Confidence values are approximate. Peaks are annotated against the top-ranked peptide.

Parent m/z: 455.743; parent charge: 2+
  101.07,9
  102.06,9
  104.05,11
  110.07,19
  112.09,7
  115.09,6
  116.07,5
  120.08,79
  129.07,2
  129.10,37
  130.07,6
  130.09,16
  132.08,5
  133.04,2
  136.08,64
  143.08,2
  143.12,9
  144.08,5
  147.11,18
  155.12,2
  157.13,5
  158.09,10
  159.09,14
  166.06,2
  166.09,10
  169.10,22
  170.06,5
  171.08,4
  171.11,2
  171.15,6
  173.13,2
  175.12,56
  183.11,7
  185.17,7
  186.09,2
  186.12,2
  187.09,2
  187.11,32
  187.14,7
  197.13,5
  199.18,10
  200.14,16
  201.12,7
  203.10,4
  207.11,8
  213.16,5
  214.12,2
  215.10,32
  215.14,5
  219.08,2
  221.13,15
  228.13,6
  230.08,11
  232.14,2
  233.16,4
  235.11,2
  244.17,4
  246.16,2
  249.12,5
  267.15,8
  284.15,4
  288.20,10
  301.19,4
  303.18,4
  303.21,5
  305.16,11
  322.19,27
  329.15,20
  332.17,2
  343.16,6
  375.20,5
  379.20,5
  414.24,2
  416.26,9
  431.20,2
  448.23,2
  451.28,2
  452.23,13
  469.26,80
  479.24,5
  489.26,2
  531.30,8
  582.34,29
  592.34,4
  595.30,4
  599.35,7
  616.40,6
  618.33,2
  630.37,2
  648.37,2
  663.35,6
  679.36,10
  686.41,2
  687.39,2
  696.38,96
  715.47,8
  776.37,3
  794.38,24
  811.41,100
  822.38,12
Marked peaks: y1+ (175.12) | y2+ (322.19) | y3+ (469.26) | y4+ (582.34) | y5+ (696.38) | y6+ (811.41) | b2+ (215.10) | b3+ (329.15) | y1-NH3+ (158.09) | y2-NH3+ (305.16) | y3-NH3+ (452.23) | y5-NH3+ (679.36) | y6-NH3+ (794.38) | a2+ (187.11) | internal-NI-CO (200.14) | internal-NI (228.13) | internal-DN (230.08) | internal-DNI (343.16) | internal-NIF (375.20) | imm. R-NH3 (112.09) | imm. F (120.08)
Likeliest peptide: VDNIFFR
Confidence: 99%
Mods: none
Share of listed intensity explained: 55%
Backbone bonds with an ion: 6 of 6
Protein match: Clu domain-containing protein (Tb08.4A8.470, Q57UX4)
Organism: Trypanosoma brucei
Precursor neutral mass: 909.471 Da

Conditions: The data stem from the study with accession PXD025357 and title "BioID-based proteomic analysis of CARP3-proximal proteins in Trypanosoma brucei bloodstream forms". The sample comes from Trypanosoma brucei. Proteins were proteolysed with trypsin. Instrument: Q Exactive. Multiply charged fragments may be listed at their singly charged m/z, since the data were charge-deconvoluted.